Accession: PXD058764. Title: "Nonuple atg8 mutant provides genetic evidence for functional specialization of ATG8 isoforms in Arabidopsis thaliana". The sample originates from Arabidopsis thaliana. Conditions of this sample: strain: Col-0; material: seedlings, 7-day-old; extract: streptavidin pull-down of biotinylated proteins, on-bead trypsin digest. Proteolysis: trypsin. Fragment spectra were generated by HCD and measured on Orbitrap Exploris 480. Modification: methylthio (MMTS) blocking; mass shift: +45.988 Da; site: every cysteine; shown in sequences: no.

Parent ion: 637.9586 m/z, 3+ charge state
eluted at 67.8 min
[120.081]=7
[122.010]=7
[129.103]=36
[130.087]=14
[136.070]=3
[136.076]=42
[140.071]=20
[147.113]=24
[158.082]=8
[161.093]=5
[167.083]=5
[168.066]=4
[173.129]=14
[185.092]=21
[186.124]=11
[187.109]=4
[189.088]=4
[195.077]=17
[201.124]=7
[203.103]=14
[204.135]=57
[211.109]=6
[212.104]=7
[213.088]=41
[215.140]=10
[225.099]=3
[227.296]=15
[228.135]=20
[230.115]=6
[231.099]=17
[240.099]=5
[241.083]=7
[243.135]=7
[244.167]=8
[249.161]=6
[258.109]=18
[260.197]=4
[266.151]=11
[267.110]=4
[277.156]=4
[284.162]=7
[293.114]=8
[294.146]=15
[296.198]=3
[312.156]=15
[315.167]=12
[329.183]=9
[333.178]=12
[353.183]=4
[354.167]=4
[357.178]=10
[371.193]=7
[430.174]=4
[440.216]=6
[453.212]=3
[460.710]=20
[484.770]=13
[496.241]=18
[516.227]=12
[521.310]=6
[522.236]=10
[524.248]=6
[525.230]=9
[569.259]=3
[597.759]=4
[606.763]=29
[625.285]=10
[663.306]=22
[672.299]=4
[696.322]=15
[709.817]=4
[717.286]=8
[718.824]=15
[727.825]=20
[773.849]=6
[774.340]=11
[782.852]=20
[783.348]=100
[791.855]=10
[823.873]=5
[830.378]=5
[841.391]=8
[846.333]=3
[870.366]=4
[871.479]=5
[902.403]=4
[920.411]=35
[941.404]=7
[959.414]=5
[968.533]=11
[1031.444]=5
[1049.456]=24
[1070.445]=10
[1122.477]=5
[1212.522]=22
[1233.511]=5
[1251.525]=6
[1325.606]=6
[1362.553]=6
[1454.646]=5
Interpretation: ETVQELYEHSAEYEGK - almost certain, 99%
Modifications: none | Chemical formula: C83H122N20O32 | Calculated mass: 1910.8534 Da | Intensity explained: 72% | Cleavages seen: 14 of 15 | Measured neutral mass: 1910.854 Da
Assignments: 147.113 = y1, 204.135 = y2, 333.178 = y3, 496.241 = y4, 625.285 = y5, 696.322 = y6, 783.348 = y7, 920.411 = y8, 460.710 = y8++, 1049.456 = y9, 525.230 = y9++, 1212.522 = y10, 606.763 = y10++, 1325.606 = y11, 663.306 = y11++, 1454.646 = y12, 727.825 = y12++, 791.855 = y13++, 841.391 = y14++, 231.099 = b2, 129.103 = y1-H2O, 130.087 = y1-NH3, 186.124 = y2-H2O, 187.109 = y2-NH3, 315.167 = y3-H2O, 902.403 = y8-H2O, 1031.444 = y9-H2O, 516.227 = y9-H2O++, 597.759 = y10-H2O++, 718.824 = y12-H2O++, 782.852 = y13-H2O++, 213.088 = b2-H2O, 312.156 = b3-H2O, 440.216 = b4-H2O, 569.259 = b5-H2O, 203.103 = a2, 173.129 = internal TV-CO, 201.124 = internal TV, 215.140 = internal EL-CO, 225.099 = internal HS, 228.135 = internal VQ, 230.115 = internal QE-CO, 240.099 = internal QE-H2O, 243.135 = internal EL, 249.161 = internal LY-CO, 258.109 = internal QE, 267.110 = internal EH, 277.156 = internal LY, 293.114 = internal YE, 329.183 = internal TVQ, 353.183 = internal QEL-H2O, 357.178 = internal VQE, 371.193 = internal QEL, 430.174 = internal YEH, 136.076 = immonium Y